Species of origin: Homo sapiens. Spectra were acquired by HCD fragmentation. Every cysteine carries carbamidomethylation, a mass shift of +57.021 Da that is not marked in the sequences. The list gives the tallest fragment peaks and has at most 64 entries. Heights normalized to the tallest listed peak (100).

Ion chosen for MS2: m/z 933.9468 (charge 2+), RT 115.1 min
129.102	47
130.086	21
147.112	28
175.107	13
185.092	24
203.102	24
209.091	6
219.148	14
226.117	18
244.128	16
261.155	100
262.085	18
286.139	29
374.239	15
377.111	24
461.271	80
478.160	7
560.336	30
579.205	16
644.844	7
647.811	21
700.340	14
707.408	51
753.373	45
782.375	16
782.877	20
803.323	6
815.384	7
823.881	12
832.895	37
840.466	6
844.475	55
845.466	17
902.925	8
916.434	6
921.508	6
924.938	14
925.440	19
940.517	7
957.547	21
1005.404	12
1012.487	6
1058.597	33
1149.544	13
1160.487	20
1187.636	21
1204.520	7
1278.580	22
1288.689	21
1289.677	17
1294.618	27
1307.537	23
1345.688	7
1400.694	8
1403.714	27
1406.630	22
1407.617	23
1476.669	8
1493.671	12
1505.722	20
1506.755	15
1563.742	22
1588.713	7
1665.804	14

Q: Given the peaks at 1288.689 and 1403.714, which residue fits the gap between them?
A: The gap amounts to 115.025; the matching residue is aspartate (D) at residue mass 115.027.

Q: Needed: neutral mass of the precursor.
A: Applying (m/z − 1.00728) × 2 yields 1865.879 Da.

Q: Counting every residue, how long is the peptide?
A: Peptide length = 16 residues.

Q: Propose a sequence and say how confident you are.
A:
1. TTTCDTETLHFVSINK [99%]

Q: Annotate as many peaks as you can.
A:
y1-H2O 129.102
y1-NH3 130.086
y1 147.112
a2 175.107
b2-H2O 185.092
b2 203.102
y2-NH3 244.128
y2 261.155
internal TC 262.085
b3-H2O 286.139
y3 374.239
internal TCD 377.111
y4 461.271
internal TTCD 478.160
y5 560.336
b5 579.205
y11²⁺ 644.844
y6 707.408
y13²⁺ 782.375
y13²⁺ M+1 782.877
y14²⁺ 832.895
y7 844.475
parent-H2O²⁺ 924.938
parent-NH3²⁺ 925.440
y8-NH3 940.517
y8 957.547
y9 1058.597
b10 1160.487
y10 1187.636
y11 1288.689
y12 1403.714
b12 1406.630
y13 1563.742
b14-H2O 1588.713

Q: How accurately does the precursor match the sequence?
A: Using the theoretical m/z of 933.9487, one obtains an error of -2.1 ppm.

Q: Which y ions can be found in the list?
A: y1, y2, y3, y4, y5, y6, y7, y8, y9, y10, y11, y12, y13 and y14.

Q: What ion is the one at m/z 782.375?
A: The annotation at m/z 782.375 is y13²⁺, which stands for the last 13 residues (CDTETLHFVSINK), charge 2+.